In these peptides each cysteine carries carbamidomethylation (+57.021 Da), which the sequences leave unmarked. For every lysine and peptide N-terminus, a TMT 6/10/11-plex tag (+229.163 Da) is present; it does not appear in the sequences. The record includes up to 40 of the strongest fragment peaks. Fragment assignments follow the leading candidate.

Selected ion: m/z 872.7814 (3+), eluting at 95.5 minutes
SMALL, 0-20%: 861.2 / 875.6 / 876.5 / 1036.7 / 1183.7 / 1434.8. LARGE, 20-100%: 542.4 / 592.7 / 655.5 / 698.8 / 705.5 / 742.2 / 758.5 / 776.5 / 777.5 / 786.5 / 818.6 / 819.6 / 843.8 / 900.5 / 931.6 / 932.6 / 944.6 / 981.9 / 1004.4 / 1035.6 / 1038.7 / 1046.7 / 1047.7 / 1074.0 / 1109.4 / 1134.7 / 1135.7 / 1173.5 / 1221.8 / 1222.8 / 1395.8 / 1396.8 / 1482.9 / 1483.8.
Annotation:
- y5, 542.4
- y6 +L, 655.5
- y7 +Y, 818.6
- y8 +I, 931.6
- y9 +D, 1046.7
- y10 +H, 1183.7
- y10^2, 592.7
- y12 +PD, 1395.8
- y12^2, 698.8
- y13 +S, 1482.9
- y13^2, 742.2
- b5, 705.5
- b6 +A, 776.5
- b7 +V, 875.6
- b8 +C, 1035.6
- b9 +V, 1134.7
- b14^2, 843.8
- b16^2 +IY, 981.9
- b18^2 +LA, 1074.0
- b19^2 +A, 1109.4
- b20^2 +Q, 1173.5
- b6-H2O, 758.5
- b10 or b21^2, 1221.8
- b6+i, 777.5
- y7+i, 819.6
- b8+i, 1036.7
- y9+i, 1047.7
- b9+i, 1135.7
Call: TVTSSAVCVSPDHDIYLAAQPR, 99%
PTMs: only the fixed ones; Molecular formula: C110[13C]4H183N30[15N]O37S; Precursor error: +0.3 ppm; Share of listed intensity explained: 74%; Backbone bonds with an ion: 15 of 21; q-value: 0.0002; Taxon: Homo sapiens; Measured neutral mass: 2615.322 Da

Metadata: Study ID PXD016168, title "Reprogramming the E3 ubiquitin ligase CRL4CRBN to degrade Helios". Sample organism: Homo sapiens. Protein cleavage by trypsin. Acquisition details: instrument Orbitrap Fusion Lumos, fragmentation CID. The fragment scans are low resolution (about ±0.5 m/z).